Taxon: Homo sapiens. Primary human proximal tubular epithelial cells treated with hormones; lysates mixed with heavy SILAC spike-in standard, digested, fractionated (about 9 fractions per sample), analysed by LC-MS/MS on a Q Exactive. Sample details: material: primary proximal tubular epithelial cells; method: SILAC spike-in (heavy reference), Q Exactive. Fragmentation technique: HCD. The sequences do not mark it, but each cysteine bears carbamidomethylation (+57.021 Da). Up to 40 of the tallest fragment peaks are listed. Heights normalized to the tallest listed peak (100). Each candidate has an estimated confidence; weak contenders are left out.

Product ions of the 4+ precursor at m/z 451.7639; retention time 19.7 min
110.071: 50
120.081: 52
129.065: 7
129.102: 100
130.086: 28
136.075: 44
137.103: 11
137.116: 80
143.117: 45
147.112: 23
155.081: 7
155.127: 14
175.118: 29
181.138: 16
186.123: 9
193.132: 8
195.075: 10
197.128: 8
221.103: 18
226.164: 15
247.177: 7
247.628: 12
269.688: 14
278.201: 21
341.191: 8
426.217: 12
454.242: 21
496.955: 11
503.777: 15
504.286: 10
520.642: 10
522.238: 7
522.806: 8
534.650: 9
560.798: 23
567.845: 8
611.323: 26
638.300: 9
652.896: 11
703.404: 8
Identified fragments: 110.07 immonium H, 129.10 b2++, 175.12 y1, 186.12 b3++, 426.22 y3, 454.24 y7++, 503.78 y8++, 560.80 y9++, 611.32 y10++, 638.30 y5
Proposed sequence: KKNVLTNVLRPDNHR, 99%
Modified residues: none | Chemical formula: C77H134N28O22 | Protein's organism: Homo sapiens | Neutral mass: 1803.026 Da